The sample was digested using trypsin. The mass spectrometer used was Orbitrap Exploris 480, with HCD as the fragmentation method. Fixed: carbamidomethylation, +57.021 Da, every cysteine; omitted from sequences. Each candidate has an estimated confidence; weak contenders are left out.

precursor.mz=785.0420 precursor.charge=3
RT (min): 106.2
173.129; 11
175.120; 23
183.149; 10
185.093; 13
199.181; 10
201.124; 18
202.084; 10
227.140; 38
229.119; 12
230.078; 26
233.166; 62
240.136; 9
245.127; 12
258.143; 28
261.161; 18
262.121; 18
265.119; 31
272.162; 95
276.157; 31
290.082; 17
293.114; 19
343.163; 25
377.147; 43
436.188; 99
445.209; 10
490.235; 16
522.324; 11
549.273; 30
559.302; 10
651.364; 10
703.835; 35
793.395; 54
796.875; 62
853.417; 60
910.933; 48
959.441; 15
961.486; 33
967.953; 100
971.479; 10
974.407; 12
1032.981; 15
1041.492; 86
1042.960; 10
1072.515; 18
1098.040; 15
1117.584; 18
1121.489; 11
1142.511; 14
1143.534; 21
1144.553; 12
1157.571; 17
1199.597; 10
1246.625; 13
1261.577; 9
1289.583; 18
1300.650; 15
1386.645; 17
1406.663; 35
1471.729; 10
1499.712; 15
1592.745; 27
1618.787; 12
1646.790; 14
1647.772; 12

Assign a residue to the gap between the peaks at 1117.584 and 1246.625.
The gap comes to 129.041. The residue that fits is glutamate (E), residue mass 129.043.

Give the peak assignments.
201.124 -> int(DL-CO), 202.084 -> int(ND-CO), 229.119 -> int(DL), 230.078 -> int(ND), 233.166 -> int(LF-CO), 245.127 -> int(PF), 258.143 -> y2-H2O, 261.161 -> int(LF), 262.121 -> int(FN), 272.162 -> b3, 276.157 -> y2, 290.082 -> int(CE), 343.163 -> int(NDL), 377.147 -> int(FND), 436.188 -> y3, 490.235 -> int(LFND), 549.273 -> y4, 559.302 -> y9^2+, 703.835 -> y11^2+, 793.395 -> y6, 796.875 -> y12^2+, 853.417 -> y13^2+, 910.933 -> y14^2+, 959.441 -> y15-NH3^2+, 961.486 -> y8, 967.953 -> y15^2+, 1032.981 -> y16-NH3^2+, 1041.492 -> y16^2+, 1098.040 -> y17^2+, 1117.584 -> y9, 1246.625 -> y10, 1406.663 -> y11, 1592.745 -> y12

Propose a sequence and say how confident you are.
SALFNDLWCERPAPFICEK
P(correct): 0.99
Other candidates: none close

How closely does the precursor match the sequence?
Against the calculated m/z of 785.0416, the error is +0.5 ppm.

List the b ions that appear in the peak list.
b3.

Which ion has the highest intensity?
m/z 967.953, ion y15^2+, the last 15 residues (NDLWCERPAPFICEK), charge 2+.